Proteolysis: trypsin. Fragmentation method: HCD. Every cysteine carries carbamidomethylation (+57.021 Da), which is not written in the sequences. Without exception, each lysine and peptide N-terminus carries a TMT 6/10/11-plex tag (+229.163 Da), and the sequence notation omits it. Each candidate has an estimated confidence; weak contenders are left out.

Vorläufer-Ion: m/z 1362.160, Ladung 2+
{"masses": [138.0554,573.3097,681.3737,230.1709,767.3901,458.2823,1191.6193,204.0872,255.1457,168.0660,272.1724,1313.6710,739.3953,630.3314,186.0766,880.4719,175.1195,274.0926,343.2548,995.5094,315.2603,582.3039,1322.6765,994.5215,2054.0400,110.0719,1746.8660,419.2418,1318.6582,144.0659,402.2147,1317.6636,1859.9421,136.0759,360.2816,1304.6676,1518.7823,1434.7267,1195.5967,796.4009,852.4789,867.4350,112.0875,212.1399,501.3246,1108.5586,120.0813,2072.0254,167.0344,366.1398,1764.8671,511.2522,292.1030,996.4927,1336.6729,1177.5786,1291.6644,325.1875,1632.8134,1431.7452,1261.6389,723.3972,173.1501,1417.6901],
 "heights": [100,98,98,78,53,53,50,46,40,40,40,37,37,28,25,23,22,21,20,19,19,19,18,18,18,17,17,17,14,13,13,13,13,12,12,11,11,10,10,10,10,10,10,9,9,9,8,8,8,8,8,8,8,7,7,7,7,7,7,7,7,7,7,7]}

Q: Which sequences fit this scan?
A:
1) LDDGHLNNSLGS[Phospho]PVQADVYFPR - confident, 98%

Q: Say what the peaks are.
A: [(110.0719, "H immonium"), (112.0875, "R-NH3 immonium"), (120.0813, "F immonium"), (136.0759, "Y immonium"), (175.1195, "y(1)"), (230.1709, "cleaved tag"), (255.1457, "y(2)-NH3"), (272.1724, "y(2)"), (315.2603, "a(1)"), (325.1875, "PVQ internal"), (343.2548, "b(1)"), (402.2147, "y(3)-NH3"), (419.2418, "y(3)"), (458.2823, "b(2)"), (511.2522, "PVQAD internal"), (573.3097, "b(3)"), (582.3039, "y(4)"), (630.3314, "b(4)"), (681.3737, "y(5)"), (739.3953, "a(5)"), (767.3901, "b(5)"), (796.4009, "y(6)"), (852.4789, "a(6)"), (867.4350, "y(7)"), (880.4719, "b(6)"), (994.5215, "b(7)"), (1108.5586, "b(8)"), (1177.5786, "b(9)-H2O"), (1191.6193, "y(10)"), (1195.5967, "b(9)"), (1317.6636, "y(12)-H3PO4"), (1318.6582, "y(12)-H3PO4 13C"), (1434.7267, "b(12)-H3PO4")]

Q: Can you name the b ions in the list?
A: b1, b2, b3, b4, b5, b6, b7, b8 and b9.

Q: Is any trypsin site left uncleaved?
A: None present.

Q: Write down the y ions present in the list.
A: y1, y2, y3, y4, y5, y6, y7 and y10.